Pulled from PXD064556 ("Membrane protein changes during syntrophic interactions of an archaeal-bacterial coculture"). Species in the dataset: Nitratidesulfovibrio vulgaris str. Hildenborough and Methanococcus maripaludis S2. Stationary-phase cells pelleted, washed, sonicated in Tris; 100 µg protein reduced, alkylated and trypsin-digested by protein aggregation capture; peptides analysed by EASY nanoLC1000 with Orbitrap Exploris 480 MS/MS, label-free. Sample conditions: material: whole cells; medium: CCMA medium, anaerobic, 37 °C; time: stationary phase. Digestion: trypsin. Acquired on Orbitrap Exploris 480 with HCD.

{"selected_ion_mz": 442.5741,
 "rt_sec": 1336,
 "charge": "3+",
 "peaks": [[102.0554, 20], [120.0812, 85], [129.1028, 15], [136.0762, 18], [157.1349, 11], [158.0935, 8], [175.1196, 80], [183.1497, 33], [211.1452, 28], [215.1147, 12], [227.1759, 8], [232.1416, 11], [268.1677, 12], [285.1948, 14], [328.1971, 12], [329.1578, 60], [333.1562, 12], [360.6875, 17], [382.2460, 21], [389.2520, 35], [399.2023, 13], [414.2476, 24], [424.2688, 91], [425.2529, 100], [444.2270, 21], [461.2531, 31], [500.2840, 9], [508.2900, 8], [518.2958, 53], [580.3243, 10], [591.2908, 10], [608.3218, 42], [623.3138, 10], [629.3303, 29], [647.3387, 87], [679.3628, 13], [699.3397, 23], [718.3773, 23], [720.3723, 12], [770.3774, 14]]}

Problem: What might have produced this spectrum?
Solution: KFGQFAEETLR
Assignment confidence: probable

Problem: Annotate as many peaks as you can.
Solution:
- y1 +R, 175.1196
- y3 +TL, 389.2520
- y4 +E, 518.2958
- y5 +E, 647.3387
- y6 +A, 718.3773
- b4, 461.2531
- b5 +F, 608.3218
- b6 +A, 679.3628
- y1-NH3, 158.0935
- y4-H2O, 500.2840
- y5-H2O, 629.3303
- b4-NH3, 444.2270
- b5-NH3, 591.2908
- a5, 580.3243
- internal FGQ, 333.1562
- immonium E, 102.0554
- immonium F, 120.0812

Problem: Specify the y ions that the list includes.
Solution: y1, y3, y4, y5 and y6.

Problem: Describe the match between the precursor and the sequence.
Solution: m/z calculated: 442.5665. Resulting error: +17.3 ppm.